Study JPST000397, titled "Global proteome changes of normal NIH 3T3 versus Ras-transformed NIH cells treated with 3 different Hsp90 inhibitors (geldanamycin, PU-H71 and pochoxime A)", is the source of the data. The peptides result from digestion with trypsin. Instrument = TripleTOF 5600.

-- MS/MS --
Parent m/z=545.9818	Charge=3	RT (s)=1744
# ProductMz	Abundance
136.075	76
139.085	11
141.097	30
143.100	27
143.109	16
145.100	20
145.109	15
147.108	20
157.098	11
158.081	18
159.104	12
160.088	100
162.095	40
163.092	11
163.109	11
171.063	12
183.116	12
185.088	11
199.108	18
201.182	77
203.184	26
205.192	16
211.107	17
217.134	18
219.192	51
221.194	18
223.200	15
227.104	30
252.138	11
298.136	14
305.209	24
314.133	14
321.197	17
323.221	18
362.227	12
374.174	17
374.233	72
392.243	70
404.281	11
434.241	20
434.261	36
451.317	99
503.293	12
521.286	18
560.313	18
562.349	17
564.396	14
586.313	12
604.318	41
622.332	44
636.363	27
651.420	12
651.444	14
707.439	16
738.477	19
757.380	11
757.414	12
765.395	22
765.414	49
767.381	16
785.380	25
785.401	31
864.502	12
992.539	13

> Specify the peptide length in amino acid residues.
Number of residues: 9.

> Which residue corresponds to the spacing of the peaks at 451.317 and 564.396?
That is a gap of 113.079, so it matches leucine or isoleucine (L/I) (residue mass 113.084).

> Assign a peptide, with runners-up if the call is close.
[+304.2054]-ESTYLSSLK[+304.2054]
How sure: firm, 99%

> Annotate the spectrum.
136.075 = Y immonium; 434.261 = b1+; 451.317 = y1+; 521.286 = b2+; 564.396 = y2+; 604.318 = b3-H2O+; 622.332 = b3+; 651.444 = y3+; 738.477 = y4+; 767.381 = b4-H2O+; 785.401 = b4+
Further peaks fit a co-eluting peptide: [+304.2054]-SPFEVQVSPEAGAQK[+304.2054] (4+, m/z 546.30): 636.363 = b3+; 707.439 = y4+; 765.414 = b4+; 992.539 = b6+